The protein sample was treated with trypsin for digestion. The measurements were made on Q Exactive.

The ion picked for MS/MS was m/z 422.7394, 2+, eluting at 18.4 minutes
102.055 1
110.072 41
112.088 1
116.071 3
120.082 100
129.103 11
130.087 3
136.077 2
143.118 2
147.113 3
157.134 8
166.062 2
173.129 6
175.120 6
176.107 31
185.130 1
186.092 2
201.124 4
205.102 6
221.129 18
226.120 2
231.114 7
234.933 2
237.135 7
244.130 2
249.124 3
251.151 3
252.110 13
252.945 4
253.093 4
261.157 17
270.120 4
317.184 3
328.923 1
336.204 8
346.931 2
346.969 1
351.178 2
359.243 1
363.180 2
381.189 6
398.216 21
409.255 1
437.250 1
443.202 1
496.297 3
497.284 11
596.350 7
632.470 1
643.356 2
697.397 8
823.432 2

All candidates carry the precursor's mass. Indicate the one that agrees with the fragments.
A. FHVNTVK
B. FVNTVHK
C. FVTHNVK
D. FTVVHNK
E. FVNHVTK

D; FTVVHNK.

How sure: 0.99
Peak assignments: 110.072 imm H, 120.082 imm F, 129.103 y1-18, 130.087 y1-17, 147.113 y1, 173.129 internal-TV-28, 201.124 internal-TV, 221.129 a2, 231.114 b2-18, 237.135 internal-VH, 244.130 y2-17, 249.124 b2, 252.110 internal-HN, 261.157 y2, 336.204 internal-VVH, 351.178 internal-VHN, 381.189 y3-17, 398.216 y3, 437.250 internal-TVVH, 497.284 y4, 596.350 y5, 697.397 y6